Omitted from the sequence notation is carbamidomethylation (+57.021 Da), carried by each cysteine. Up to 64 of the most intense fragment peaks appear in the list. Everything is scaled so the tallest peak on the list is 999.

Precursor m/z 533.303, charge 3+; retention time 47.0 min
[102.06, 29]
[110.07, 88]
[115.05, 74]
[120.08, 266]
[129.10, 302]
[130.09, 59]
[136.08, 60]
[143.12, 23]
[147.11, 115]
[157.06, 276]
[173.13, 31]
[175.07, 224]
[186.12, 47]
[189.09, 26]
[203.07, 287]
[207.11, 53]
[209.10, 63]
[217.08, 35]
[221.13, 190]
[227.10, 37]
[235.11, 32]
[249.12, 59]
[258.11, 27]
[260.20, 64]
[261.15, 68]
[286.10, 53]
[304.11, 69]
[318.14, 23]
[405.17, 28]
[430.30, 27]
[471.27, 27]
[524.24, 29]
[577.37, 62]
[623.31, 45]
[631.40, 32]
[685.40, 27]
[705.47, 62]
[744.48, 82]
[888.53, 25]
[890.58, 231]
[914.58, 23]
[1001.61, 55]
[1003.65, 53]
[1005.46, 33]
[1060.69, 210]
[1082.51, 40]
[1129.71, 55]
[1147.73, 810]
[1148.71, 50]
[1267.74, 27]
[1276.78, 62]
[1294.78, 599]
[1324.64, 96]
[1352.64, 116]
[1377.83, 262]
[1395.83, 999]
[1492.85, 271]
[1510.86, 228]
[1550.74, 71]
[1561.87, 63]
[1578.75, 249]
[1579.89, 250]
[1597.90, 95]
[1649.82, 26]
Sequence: SDTFSGIGKKFGLLK
Confidence: 99%
Mods: none
Formula: C74H120N18O21
Monoisotopic mass: 1596.8875 Da
Matched intensity: 72%
Bond coverage: 11 of 14
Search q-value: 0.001
Species: Homo sapiens
Measured neutral mass: 1596.887 Da
Ion assignments:
y1 +K: 147.11
y2 +L: 260.20
y4 +GL: 430.30
y5 +F: 577.37
y6 +K: 705.47
y8 +GK: 890.58
y10 +GI: 1060.69
y11 +S: 1147.73
y12 +F: 1294.78
y13 +T: 1395.83
y14 +D: 1510.86
b2 +SD: 203.07
b3 +T: 304.11
y1-H2O: 129.10
y1-NH3: 130.09
y11-H2O: 1129.71
y12-H2O: 1276.78
y13-H2O: 1377.83
y14-H2O: 1492.85
b3-H2O: 286.10
a2: 175.07
precursor: 1597.90
internal GK: 186.12
internal DT-CO: 189.09
internal FS-CO: 207.11
internal DT: 217.08
internal TF-CO: 221.13
internal FS: 235.11
internal TF: 249.12
immonium F: 120.08

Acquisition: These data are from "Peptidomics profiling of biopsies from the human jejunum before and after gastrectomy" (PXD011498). In terms of species, the sample is from Homo sapiens. Experimental condition: material: jejunum biopsy tissue; extract: peptides, guanidine HCl homogenate, acetonitrile precipitation, HLB solid phase extraction, reduced and alkylated. No protease was added before measurement. Mass spectrometer: Q Exactive.